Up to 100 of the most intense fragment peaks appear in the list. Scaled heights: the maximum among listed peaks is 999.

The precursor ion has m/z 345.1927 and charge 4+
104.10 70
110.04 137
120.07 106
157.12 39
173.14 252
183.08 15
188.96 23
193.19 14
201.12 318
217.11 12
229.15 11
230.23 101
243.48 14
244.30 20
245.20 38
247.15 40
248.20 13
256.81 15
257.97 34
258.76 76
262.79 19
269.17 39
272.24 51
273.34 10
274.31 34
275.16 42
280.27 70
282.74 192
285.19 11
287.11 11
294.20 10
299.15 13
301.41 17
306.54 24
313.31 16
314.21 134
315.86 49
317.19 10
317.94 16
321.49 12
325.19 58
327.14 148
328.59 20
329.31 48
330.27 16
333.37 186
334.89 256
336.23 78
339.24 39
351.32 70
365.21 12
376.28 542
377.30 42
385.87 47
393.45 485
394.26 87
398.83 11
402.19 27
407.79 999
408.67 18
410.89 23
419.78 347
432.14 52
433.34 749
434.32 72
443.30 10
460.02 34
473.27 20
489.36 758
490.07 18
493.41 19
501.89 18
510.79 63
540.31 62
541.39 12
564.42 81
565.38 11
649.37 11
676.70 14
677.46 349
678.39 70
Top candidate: [+229.1629]-YFHHMGK[+229.1629]
Conf.: secure
Lower-ranked matches: none found
Modifications: a TMT 6/10/11-plex tag on the N-terminus and a TMT 6/10/11-plex tag on K7
Elemental formula: C59[13C]8H98N14[15N]2O13S
Intensity explained: 59%
Cleavages seen: 6 of 6
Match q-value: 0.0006
From protein: XIAP-associated factor 1 (XAF1, Q6GPH4)
Residues: 165-171
Species: Homo sapiens
Measured neutral mass: 1376.742 Da
Annotated peaks: 104.10: M immonium, 110.04: H immonium, 120.07: F immonium, 282.74: y3++, 334.89: b6+++, 339.24: b3++, 351.32: y4++, 376.28: y1+, 377.30: y1+ iso1, 393.45: b1+, 394.26: b1+ iso1, 407.79: b4++, 419.78: y5++, 433.34: y2+, 434.32: y2+ iso1, 473.27: b5++, 540.31: b2+, 541.39: b2+ iso1, 564.42: y3+, 565.38: y3+ iso1, 677.46: b3+, 678.39: b3+ iso1

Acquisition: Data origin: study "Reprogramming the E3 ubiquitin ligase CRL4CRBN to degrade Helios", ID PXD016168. This sample is of Homo sapiens origin. Sample details: run type: fraction series; strain: Jurkat; material: cells; health: T-cell acute lymphoblastic leukemia cell line; time: 4 hours; tmt channels: vehicle (DMSO) x3, ALV1 1 µM, ALV2 1 µM; fraction: 15. The enzyme used for digestion was trypsin. Which instrument and fragmentation? Orbitrap Fusion Lumos and CID. Fragment masses are of low resolution, good to about 0.5 m/z.